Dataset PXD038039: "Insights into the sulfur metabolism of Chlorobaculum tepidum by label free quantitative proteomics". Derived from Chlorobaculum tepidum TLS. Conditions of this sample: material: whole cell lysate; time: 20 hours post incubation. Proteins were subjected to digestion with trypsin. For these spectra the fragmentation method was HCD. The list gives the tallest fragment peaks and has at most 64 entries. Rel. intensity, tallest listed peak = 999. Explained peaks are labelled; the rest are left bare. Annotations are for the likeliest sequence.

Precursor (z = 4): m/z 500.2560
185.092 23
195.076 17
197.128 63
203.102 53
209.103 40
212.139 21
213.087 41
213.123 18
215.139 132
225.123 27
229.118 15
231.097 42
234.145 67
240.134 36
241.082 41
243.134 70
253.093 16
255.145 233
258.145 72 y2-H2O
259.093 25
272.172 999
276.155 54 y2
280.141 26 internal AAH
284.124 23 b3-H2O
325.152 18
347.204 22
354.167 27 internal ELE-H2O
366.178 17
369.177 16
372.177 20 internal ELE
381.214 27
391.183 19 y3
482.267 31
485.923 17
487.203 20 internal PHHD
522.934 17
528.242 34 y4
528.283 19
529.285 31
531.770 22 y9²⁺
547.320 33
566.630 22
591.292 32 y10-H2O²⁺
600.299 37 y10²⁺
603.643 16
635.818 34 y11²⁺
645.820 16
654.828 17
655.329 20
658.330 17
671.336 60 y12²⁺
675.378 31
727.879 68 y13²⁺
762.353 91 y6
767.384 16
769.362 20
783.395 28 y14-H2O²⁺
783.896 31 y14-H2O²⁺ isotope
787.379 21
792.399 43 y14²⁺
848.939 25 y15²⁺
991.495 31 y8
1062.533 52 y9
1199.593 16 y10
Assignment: ATELELAAHATKPHHDEK
Est. probability: 99%
Other candidates: none in contention
Mods: none
Molecular formula: C86H136N26O29
Error: -0.9 ppm
Share of listed intensity explained: 26%
Organism: Chlorobaculum tepidum
Order taken from the database: A1-E3, T11-K12, P13-H14, E17-K18